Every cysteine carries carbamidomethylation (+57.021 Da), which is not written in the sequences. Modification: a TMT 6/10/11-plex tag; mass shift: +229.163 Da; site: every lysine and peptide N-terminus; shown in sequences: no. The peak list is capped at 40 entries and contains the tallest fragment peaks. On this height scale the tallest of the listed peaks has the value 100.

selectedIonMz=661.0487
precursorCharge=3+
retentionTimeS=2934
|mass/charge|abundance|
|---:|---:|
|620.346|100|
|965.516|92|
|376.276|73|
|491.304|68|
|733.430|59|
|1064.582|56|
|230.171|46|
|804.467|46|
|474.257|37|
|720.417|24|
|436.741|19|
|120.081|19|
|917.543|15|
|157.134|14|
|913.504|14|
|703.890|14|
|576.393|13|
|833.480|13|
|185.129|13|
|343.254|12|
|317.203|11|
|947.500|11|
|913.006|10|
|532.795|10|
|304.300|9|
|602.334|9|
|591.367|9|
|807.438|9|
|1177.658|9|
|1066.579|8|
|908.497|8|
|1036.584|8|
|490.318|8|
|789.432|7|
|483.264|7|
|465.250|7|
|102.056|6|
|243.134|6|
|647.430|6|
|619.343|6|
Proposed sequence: LFTESTGVLALEDK
Est. probability: 0.99
Formula: C84[13C]8H151N17[15N]2O28
Monoisotopic mass: 1980.1185 Da
Error: +2.9 ppm
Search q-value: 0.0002
Order not fixed by the main ion series: none
Peak annotations: 102.056: immonium E, 120.081: immonium F, 157.134: int. LA-CO, 185.129: int. LA, 230.171: cleaved tag, 243.134: int. LE, 343.254: b1, 376.276: y1, 490.318: b2, 491.304: y2, 591.367: b3, 602.334: y3-H2O, 620.346: y3, 720.417: b4, 733.430: y4, 789.432: b5-H2O, 804.467: y5, 807.438: b5, 908.497: b6, 917.543: y6, 947.500: b7-H2O, 965.516: b7, 1036.584: a8, 1064.582: b8, 1177.658: b9

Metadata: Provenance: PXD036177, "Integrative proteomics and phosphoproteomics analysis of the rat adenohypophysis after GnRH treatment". The material is from Rattus norvegicus. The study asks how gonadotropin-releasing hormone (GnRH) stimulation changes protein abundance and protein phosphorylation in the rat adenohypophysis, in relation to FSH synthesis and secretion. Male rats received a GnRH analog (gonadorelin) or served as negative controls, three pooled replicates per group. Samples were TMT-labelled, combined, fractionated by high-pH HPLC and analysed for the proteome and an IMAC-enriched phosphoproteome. Sample details: material: adenohypophysis; multiplexed conditions: negative control and GnRH (gonadorelin) treated. The digestion used trypsin. Fragmentation: HCD; instrument: Q Exactive HF.